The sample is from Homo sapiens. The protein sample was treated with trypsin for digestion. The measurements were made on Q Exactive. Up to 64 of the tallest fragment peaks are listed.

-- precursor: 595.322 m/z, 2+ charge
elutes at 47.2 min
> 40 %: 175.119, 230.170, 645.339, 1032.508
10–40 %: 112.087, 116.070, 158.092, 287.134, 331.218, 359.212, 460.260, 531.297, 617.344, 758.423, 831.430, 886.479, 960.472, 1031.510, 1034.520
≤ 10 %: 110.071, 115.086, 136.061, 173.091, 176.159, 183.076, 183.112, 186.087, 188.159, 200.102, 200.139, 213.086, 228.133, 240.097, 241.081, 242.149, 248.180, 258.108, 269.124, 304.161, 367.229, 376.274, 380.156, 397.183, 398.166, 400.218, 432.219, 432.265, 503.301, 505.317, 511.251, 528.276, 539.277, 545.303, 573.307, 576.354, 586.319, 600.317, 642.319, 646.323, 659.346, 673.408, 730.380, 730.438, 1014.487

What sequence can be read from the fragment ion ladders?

The uncharged mass of the precursor at m/z 595.322 (2+) is 1188.629 Da.

Beginning at water plus a proton (19.018), read the y ions from the C-terminus:
y1 175.119: +156.101 = R
y2 304.161: +129.042 = E
y3 432.219: +128.058 = Q
y4 545.303: +113.084 = L/I
y5 659.346: +114.043 = N
y6 730.380: +71.034 = A
y7 831.430: +101.050 = T
What remains between the final y ion and the whole peptide (MH+)? 358.21 = E with the terminal +229.16

Start at 1.007 (a proton) and follow the b series from the N-terminus:
b1 359.212: +358.205 = E with the terminal +229.16
b2 460.260: +101.048 = T
b3 531.297: +71.037 = A
b4 645.339: +114.042 = N
b5 758.423: +113.084 = L/I
b6 886.479: +128.056 = Q
MH+ less water exceeds the last b ion by 285.15, corresponding to possibly E + R, or V + W

The match is (+229.16)-ETANLQER (calculated mass 1188.630 Da). The steps do not tell L from I, so the letters chosen there are not shown by the ladders.

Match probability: 99%
Fragment ions: imm. R-NH3 112.087, y1-NH3 158.092, int(TA) 173.091, y1 175.119, int(AN) 186.087, int(NL-CO) 200.139, int(NL) 228.133, whole tag 230.170, int(QE-H2O) 240.097, int(LQ) 242.149, int(QE) 258.108, y2-NH3 287.134, y2 304.161, a1 331.218, b1 359.212, int(TANL) 400.218, y3 432.219, a2 432.265, b2 460.260, a3 503.301, y4-NH3 528.276, b3 531.297, y4 545.303, prec-H2O²⁺ 586.319, a4 617.344, y5-NH3 642.319, b4 645.339, y5 659.346, y6 730.380, b5 758.423, y7 831.430, b6 886.479